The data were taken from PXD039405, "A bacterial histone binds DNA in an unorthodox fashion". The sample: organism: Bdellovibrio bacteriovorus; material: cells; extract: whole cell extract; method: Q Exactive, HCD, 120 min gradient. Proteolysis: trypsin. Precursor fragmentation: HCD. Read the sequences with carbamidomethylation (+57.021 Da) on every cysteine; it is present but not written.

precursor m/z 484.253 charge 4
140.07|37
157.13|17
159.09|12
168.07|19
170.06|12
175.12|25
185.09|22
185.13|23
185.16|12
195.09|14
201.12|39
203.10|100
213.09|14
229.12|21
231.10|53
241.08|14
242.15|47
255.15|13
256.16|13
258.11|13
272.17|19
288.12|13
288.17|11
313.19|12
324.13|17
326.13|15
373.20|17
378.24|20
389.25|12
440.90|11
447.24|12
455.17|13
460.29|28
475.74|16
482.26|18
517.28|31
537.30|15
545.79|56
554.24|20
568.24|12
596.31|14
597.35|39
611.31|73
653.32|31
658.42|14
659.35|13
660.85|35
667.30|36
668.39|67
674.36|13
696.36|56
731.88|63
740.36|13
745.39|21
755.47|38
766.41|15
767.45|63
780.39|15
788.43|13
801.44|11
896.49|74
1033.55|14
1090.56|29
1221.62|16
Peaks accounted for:
175.12: y1 +R
389.25: y3 +TL
460.29: y4 +A
597.35: y5 +H
668.39: y6 +A
767.45: y7 +V
896.49: y8 +E
1033.55: y9 +H
517.28: y9^2+
1090.56: y10 +G
545.79: y10^2+
1221.62: y11 +M
611.31: y11^2+
660.85: y12^2+ +V
440.90: y12^3+
696.36: y13^2+ +A
731.88: y14^2+ +A
788.43: y15^2+ +L
231.10: b2 +TE
288.12: b3 +G
213.09: b2-H2O
203.10: a2
157.13: AL-CO internal
185.13: AL internal
195.09: GH internal
201.12: EV-CO internal
229.12: EV internal
242.15: GAL internal
256.16: ALA internal
258.11: EGA internal
313.19: GALA internal
324.13: GHE internal
326.13: MGH internal
455.17: MGHE internal
Proposed sequence: TEGALAAVMGHEVAHATLR
P(correct): 0.99
Could also be: nothing close
Modified residues: none | Elemental formula: C82H136N26O26S | Theoretical neutral mass: 1932.9840 Da | Bond coverage: 16 of 18 | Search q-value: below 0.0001 | Observed mass: 1932.983 Da